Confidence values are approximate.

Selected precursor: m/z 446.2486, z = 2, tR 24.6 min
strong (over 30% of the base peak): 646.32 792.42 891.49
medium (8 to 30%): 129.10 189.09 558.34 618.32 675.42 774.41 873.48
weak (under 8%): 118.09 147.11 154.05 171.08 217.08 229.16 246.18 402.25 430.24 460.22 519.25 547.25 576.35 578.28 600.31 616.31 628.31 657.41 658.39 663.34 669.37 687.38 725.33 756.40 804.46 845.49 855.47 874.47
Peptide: SESRSVKV
Confidence: 0.99
PTMs: none
Intensity explained: 66%
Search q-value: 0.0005
From protein: SWI/SNF-related matrix-associated actin-dependent regulator of chromatin subfamily A member 4 (SMARCA4, P51532)
Location: 1588-1595
Observed mass: 890.483 Da
Residues the ladder does not order: S3-R4
Marked peaks:
891.49 parent
646.32 b6
618.32 a6
774.41 b7
675.42 y6
189.09 a2
246.18 y2
547.25 b5
217.08 b2
804.46 y7
118.09 y1
628.31 b6-H2O
658.39 y6-NH3
756.40 b7-H2O
430.24 SRSV internal
460.22 b4
229.16 y2-NH3
657.41 y6-H2O
519.25 a5

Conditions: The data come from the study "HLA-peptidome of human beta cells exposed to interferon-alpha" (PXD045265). The sample analysed here came from Homo sapiens. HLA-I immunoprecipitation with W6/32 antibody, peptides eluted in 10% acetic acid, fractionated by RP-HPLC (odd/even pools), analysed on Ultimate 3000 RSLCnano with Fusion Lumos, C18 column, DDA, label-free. Recorded for this sample: strain: ECN90 beta-cell line; material: pancreatic beta cells; treatment: interferon-alpha; fraction: odd HPLC fractions pool. Proteolytic digestion was not part of the sample preparation.